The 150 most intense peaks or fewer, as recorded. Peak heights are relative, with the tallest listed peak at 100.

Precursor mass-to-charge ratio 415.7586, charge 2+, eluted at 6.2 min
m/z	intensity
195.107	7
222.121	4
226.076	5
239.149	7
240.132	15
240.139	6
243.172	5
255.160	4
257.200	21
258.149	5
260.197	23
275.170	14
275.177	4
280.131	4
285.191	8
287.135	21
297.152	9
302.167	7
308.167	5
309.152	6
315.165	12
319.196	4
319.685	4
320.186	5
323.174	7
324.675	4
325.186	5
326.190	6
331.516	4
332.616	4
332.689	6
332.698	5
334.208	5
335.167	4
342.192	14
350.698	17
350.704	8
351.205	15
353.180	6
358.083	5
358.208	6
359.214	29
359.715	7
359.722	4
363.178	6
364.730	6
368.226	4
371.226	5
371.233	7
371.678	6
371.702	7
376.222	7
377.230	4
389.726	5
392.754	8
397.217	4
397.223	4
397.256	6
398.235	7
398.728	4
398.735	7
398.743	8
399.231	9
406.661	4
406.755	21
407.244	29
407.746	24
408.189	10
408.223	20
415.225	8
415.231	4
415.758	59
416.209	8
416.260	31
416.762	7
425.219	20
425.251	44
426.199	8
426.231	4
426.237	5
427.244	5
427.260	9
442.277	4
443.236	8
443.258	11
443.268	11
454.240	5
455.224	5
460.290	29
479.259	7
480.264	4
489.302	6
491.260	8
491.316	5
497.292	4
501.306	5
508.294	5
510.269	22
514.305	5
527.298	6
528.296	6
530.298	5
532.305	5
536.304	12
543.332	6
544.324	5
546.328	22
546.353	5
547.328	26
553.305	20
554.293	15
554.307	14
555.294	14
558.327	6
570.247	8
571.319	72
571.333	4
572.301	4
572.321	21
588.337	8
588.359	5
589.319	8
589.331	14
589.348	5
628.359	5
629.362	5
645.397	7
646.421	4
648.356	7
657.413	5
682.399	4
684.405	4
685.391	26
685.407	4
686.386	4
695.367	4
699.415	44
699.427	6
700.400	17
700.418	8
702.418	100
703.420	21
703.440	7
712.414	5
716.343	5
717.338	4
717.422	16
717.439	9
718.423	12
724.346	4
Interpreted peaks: 260.20 -> y2, 489.30 -> y4, 546.33 -> y5, 645.40 -> y6, 702.42 -> y7, 285.19 -> b3, 443.26 -> b5, 571.32 -> b6, 699.42 -> b7, 243.17 -> y2-NH3, 371.23 -> y3-NH3, 628.36 -> y6-NH3, 684.41 -> y7-H2O, 685.39 -> y7-NH3, 325.19 -> b4-NH3, 425.25 -> b5-H2O, 426.24 -> b5-NH3, 553.31 -> b6-H2O, 554.29 -> b6-NH3, 682.40 -> b7-NH3, 257.20 -> a3, 406.76 -> parent-H2O++, 407.24 -> parent-NH3++, 415.76 -> parent++, 287.14 -> internal-GTQ, 315.17 -> internal-GVGT, 358.21 -> internal-TQK, 415.23 -> internal-GTQK, 407.75 -> parent-NH3++ iso1, 416.26 -> parent++ iso1, 416.76 -> parent++ iso2, 554.31 -> b6-H2O iso1, 572.32 -> b6 iso1, 700.42 -> b7 iso1, 703.42 -> y7 iso1
Proposed sequence: KGVGTQKI
How sure: very strong
Formula: C36H67N11O11 | Mass error: +0.6 ppm | Intensity explained: 46% | Bond coverage: 7 of 7 | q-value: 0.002 | Protein: Protein DDI1 homolog 2 (Ddi2, A2ADY9) | Protein positions: 283-290 | Organism: Mus musculus | Measured neutral mass: 829.503 Da

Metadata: This sample is of Mus musculus origin. Sample details: material: plasma; extract: endogenous peptide extract. Digestion enzyme: none used. The instrument was timsTOF HT.